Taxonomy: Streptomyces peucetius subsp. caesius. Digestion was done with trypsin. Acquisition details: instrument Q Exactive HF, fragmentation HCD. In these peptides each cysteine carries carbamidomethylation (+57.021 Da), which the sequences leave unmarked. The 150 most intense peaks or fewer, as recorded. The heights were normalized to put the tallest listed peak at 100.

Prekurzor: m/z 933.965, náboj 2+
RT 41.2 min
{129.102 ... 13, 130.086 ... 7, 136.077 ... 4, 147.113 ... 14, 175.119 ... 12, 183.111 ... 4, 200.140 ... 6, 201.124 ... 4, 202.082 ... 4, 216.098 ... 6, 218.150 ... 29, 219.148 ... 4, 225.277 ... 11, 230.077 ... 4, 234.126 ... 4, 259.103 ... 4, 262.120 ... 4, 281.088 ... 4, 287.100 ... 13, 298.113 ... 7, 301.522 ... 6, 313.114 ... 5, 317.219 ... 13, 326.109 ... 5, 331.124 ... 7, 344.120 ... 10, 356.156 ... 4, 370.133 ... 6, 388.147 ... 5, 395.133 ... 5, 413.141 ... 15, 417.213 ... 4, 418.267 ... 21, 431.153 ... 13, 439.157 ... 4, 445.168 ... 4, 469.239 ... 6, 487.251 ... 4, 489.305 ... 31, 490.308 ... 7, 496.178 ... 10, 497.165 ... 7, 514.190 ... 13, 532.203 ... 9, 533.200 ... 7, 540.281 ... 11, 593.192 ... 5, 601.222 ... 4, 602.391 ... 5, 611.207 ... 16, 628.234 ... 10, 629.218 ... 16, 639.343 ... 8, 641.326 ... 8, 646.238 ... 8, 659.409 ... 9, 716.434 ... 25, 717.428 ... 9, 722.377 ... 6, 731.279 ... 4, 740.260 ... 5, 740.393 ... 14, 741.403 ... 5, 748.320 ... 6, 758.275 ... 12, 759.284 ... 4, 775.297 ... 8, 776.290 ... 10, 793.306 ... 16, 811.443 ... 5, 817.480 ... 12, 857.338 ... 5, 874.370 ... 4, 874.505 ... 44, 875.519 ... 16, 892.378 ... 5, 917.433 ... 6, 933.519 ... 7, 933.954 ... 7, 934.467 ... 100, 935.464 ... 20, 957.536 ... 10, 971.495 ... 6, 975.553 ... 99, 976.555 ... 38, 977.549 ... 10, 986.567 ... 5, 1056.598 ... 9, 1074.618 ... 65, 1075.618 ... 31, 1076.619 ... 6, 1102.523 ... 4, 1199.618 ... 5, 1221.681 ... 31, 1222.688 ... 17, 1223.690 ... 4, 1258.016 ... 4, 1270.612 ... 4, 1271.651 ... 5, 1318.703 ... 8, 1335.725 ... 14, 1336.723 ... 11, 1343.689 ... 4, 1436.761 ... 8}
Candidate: SGGGGDTNFVTGTGGIATVAK [very strong]
Modifications: none
Chemical formula: C78H127N23O30
Explained intensity: 63%
Order not fixed by the main ion series: S1-G3, G5-D6
Fragment assignments: y1-H2O+ 129.102, y1-NH3+ 130.086, y1+ 147.113, y2-H2O+ 200.140, y2-NH3+ 201.124, b3+ 202.082, int. TN 216.098, y2+ 218.150, int. GGD 230.077, int. NF-CO 234.126, b4+ 259.103, int. NF 262.120, int. GGGD 287.100, b5-H2O+ 298.113, int. DTN-H2O 313.114, y3+ 317.219, int. DTN 331.124, int. GDTN 388.147, b6-H2O+ 413.141, y4+ 418.267, b6+ 431.153, y5+ 489.305, y5+ iso1 490.308, b7-H2O+ 514.190, b7+ 532.203, y6+ 602.391, b8-H2O+ 628.234, b8-NH3+ 629.218, b8+ 646.238, y7+ 659.409, y8+ 716.434, b9-H2O+ 775.297, b9-NH3+ 776.290, b9+ 793.306, y9+ 817.480, b10-H2O+ 874.370, y10+ 874.505, b10+ 892.378, y11-H2O+ 957.536, y11+ 975.553, y11+ iso1 976.555, y12-H2O+ 1056.598, y12+ 1074.618, y12+ iso1 1075.618, y12+ iso2 1076.619, y13+ 1221.681, y13+ iso1 1222.688, y13+ iso2 1223.690, y14-NH3+ 1318.703, y14+ 1335.725, y14+ iso1 1336.723, y15+ 1436.761